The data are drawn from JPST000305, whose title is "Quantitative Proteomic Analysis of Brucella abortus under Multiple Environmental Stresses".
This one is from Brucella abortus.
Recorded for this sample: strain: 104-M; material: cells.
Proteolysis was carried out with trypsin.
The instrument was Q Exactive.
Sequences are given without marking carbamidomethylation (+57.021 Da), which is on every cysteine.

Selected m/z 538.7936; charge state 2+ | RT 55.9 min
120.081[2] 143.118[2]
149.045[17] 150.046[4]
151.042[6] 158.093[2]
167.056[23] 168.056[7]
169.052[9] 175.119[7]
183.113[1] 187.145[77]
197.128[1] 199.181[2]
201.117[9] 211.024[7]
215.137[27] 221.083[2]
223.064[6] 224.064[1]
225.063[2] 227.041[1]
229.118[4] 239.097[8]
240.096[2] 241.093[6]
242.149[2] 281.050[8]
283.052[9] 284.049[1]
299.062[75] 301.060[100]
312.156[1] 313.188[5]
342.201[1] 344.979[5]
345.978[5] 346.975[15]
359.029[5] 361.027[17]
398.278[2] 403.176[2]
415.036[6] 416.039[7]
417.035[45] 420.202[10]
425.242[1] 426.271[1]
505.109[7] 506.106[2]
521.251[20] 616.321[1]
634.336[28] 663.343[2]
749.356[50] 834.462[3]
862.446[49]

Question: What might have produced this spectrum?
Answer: {"TLIDLTGMGR": 0.99}

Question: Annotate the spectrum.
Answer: y1-NH3 = 158.093 | y1 = 175.119 | a2 = 187.145 | b2-H2O = 197.128 | b2 = 215.137 | int LID = 342.201 | y4-NH3 = 403.176 | y4 = 420.202 | b4-H2O = 425.242 | y5 = 521.251 | y6-H2O = 616.321 | y6 = 634.336 | y7 = 749.356 | y8 = 862.446

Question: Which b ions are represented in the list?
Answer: b2.

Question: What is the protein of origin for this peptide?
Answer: Transcriptional regulator, GntR family (BruAb1_1775, Q57B92), residues 57 to 66.

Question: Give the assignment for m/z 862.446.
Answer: mz=862.446; ion=y8; description=the last 8 residues (IDLTGMGR), charge 1+